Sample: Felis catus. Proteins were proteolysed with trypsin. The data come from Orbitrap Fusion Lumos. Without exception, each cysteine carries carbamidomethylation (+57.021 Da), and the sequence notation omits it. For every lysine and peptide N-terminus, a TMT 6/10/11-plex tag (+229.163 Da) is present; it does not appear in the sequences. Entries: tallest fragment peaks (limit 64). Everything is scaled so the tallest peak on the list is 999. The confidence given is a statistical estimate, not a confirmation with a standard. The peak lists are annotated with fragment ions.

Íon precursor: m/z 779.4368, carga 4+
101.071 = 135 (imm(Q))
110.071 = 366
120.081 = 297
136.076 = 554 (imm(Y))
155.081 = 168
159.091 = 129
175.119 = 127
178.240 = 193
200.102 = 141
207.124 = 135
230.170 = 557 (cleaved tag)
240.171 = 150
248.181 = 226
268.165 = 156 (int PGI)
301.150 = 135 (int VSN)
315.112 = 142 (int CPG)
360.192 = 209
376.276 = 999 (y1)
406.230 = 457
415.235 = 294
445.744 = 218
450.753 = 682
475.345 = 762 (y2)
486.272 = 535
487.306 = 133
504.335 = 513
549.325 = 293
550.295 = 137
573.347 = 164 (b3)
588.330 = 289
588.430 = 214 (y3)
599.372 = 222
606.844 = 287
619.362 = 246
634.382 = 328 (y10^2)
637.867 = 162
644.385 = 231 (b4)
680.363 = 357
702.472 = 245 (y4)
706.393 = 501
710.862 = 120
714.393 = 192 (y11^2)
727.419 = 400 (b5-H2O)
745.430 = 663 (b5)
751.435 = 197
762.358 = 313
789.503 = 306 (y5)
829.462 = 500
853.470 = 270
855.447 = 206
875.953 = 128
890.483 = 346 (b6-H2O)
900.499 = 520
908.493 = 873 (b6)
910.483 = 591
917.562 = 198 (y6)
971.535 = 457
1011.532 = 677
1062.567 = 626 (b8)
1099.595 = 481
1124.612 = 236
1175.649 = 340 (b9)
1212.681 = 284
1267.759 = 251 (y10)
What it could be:
  TELATYPGIVVSNICPGPVQSNIVK: 99%
Modified residues: only the fixed ones; Elemental formula: C134[13C]8H234N32[15N]2O41S; Precursor error: -0.6 ppm; Share of listed intensity explained: 41%; Source protein: Dehydrogenase/reductase 7 (DHRS7, A0ABI7ZCS0); Protein positions: 219-243; Organism: Felis catus; Order taken from the database: T1-L3, P7-G8, V10-I14, P16-V19